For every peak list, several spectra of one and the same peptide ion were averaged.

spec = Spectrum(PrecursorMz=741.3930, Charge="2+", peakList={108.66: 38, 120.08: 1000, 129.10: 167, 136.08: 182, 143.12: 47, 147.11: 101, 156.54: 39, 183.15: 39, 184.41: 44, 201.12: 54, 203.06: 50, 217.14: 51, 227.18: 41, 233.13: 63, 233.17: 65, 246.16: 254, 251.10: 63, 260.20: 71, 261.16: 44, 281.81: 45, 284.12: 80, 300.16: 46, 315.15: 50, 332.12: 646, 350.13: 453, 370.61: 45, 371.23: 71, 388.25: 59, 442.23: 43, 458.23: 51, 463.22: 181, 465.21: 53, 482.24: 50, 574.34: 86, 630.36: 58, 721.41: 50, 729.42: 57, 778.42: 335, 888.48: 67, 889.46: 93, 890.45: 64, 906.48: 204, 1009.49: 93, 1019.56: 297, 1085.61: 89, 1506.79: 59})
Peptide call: DSFLLQGFWQLK
Certainty: confident, 99%
Mods: none
Theoretical neutral mass: 1480.7715 Da
Intensity explained: 71%
Bonds covered: 10 of 11
Source protein: Transcriptional regulator GadE (gadE, P63204)
Position in protein: 8-19
Protein's organism: Escherichia coli
Stretches of unproven order: D1-S2
Marked peaks:
mz,ion
120.08,immonium F
129.10,y1-18
147.11,y1
203.06,b2
227.18,int. LL
233.17,int. FL-28
260.20,y2
261.16,int. FL
315.15,int. WQ
332.12,b3-18
350.13,b3
371.23,y3-17
388.25,y3
463.22,b4
574.34,y4
721.41,y5
778.42,y6
889.46,y7-17
890.45,b8-18
906.48,y7
1019.56,y8

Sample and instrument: The sample comes from Escherichia coli. Fragmentation mode: HCD.